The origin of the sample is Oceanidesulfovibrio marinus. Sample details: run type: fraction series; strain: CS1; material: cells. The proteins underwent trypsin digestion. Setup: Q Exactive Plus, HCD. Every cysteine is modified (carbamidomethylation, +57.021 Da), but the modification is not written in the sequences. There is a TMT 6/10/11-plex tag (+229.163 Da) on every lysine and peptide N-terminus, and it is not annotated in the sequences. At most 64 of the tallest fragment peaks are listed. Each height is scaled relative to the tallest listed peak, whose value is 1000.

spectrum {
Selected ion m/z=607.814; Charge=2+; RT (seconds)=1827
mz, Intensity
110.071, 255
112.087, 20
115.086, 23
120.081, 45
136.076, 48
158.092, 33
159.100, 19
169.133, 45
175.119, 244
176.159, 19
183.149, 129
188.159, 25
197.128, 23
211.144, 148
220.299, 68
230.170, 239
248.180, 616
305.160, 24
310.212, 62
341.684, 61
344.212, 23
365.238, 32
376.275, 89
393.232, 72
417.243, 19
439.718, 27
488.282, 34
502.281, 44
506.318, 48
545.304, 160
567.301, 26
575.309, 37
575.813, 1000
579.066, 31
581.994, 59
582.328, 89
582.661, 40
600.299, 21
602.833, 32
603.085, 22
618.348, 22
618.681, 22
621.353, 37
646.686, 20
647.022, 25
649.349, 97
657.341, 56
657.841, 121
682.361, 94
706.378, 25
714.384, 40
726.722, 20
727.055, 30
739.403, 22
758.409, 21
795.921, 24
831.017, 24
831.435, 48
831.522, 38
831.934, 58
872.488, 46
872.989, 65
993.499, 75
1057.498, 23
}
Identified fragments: immonium R-NH3 (112.087), immonium F (120.081), y1-NH3 (158.092), y1 (175.119), cleaved tag (230.170), y2-NH3 (305.160), b1 (344.212), b3 (502.281), precursor-CH4SO++ (575.813), a4 (621.353), b4 (649.349)
Assignment: NSAFPM(+15.99)FR - 0.90
Mods: oxidation on M6; Monoisotopic mass: 1213.6117 Da; Intensity explained: 35%; Bonds covered: 4 of 7